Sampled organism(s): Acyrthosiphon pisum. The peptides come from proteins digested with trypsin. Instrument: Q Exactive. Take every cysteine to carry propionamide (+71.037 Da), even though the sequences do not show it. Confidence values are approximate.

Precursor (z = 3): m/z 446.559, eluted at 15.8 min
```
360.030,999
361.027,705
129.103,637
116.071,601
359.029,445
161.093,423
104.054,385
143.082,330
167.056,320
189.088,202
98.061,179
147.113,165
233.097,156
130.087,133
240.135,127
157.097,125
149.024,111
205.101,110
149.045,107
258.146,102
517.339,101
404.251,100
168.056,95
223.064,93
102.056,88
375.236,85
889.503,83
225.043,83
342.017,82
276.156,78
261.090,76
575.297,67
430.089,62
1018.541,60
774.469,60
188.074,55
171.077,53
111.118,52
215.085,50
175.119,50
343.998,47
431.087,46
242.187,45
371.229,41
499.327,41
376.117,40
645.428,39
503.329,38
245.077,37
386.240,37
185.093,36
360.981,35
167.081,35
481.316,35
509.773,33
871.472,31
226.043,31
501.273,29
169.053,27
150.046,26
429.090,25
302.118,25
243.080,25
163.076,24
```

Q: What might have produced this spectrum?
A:
#1 STMEDEKIKEK, 99%

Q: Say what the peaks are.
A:
147.113 y1
276.156 y2
404.251 y3
517.339 y4
645.428 y5
774.469 y6
889.503 y7
1018.541 y8
509.773 y8²⁺
575.297 y9²⁺
189.088 b2
129.103 y1-H2O
130.087 y1-NH3
258.146 y2-H2O
386.240 y3-H2O
499.327 y4-H2O
171.077 b2-H2O
302.118 b3-H2O
161.093 a2
371.229 internal-EKI
376.117 internal-MED
102.056 E immonium
104.054 M immonium

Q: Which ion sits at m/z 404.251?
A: Identity of m/z 404.251: y3 - the last 3 residues (KEK), charge 1+.